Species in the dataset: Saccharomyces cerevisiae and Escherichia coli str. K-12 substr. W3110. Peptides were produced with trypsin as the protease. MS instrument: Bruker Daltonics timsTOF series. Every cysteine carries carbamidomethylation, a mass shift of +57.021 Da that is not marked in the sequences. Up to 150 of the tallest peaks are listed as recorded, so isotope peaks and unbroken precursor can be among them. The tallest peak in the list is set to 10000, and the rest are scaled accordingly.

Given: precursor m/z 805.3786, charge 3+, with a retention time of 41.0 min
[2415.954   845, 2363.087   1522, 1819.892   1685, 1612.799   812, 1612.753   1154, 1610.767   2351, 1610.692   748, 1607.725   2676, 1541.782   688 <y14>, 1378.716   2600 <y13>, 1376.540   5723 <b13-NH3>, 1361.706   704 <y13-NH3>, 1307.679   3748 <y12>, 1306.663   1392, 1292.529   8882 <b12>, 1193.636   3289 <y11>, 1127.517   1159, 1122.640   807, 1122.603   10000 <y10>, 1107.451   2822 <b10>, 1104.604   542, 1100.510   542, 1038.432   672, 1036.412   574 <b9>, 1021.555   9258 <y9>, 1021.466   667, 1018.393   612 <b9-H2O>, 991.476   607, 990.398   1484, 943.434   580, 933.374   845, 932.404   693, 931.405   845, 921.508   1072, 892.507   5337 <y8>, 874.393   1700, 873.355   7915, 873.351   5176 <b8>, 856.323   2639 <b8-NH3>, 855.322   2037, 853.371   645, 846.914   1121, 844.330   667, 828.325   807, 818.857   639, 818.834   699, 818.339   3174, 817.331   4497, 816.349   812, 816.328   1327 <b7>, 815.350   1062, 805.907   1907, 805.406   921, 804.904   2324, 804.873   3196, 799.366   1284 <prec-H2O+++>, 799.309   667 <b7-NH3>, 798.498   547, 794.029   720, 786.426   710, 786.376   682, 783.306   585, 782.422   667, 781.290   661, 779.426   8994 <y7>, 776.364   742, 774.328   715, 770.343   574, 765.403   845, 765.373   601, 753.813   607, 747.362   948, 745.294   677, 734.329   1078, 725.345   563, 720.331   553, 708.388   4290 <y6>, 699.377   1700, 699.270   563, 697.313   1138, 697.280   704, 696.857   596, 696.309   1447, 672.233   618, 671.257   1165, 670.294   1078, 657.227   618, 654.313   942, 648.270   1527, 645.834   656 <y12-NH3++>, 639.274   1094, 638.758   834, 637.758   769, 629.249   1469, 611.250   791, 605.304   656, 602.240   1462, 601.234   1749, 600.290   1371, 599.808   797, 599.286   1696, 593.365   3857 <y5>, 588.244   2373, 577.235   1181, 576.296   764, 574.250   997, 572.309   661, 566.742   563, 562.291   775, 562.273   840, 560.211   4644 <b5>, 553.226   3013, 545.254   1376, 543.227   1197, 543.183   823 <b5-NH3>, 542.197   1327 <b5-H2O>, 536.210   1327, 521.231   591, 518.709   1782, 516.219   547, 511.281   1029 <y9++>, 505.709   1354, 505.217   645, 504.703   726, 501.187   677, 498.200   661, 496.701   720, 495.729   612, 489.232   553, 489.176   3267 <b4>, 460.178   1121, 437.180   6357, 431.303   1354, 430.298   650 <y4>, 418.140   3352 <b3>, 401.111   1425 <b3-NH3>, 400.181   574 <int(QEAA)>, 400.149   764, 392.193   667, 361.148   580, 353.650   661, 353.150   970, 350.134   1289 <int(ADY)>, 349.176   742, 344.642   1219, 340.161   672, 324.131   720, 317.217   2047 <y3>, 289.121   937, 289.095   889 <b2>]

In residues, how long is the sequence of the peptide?
22 amino acid residues.

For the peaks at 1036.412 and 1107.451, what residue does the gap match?
The gap equals 71.039 and corresponds to alanine (A), which has a residue mass of 71.037.

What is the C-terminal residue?
Lysine [K].

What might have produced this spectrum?
1) CQEAAQQGYANATELADYLVAK, probability 99%

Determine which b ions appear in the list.
b2, b3, b4, b5, b7, b8, b9, b10 and b12.